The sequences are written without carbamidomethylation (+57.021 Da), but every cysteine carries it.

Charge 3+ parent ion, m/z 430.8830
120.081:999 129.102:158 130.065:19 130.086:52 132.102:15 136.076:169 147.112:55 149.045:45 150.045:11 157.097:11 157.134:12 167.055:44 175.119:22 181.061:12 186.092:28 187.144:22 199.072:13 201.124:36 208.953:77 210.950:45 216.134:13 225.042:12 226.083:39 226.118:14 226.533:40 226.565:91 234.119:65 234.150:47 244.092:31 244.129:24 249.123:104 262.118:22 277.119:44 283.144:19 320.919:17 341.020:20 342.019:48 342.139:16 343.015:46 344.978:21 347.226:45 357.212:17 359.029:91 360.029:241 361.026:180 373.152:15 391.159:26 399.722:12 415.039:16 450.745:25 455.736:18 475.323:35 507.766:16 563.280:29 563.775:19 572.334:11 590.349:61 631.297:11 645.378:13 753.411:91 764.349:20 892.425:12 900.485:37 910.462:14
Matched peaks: 147.112 = y1, 347.226 = y3, 475.323 = y4, 590.349 = y5, 753.411 = y6, 900.485 = y7, 450.745 = y7++, 507.766 = y8++, 277.119 = b2, 391.159 = b3, 129.102 = y1-H2O, 130.086 = y1-NH3, 216.134 = y2-H2O, 572.334 = y5-H2O, 563.280 = y9-H2O++, 373.152 = b3-H2O, 249.123 = a2, 201.124 = internal-LS, 226.083 = internal-EN-H2O, 244.092 = internal-EN, 244.129 = internal-DK, 262.118 = internal-NF, 357.212 = internal-DKL, 120.081 = imm(F), 136.076 = imm(Y)
Top hit: FENFYDKLSK
Posterior probability: 0.99
Calculated monoisotopic mass: 1289.6292 Da; Precursor error: -1.6 ppm; Intensity explained: 59%; Bond coverage: 7 of 9

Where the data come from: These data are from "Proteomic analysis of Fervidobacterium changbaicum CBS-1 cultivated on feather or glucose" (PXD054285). The sample was prepared from Fervidobacterium changbaicum. Recorded for this sample: strain: CBS-1; genome: CP026721. The peptides come from proteins digested with trypsin. Instrument of acquisition: Orbitrap Exploris 480.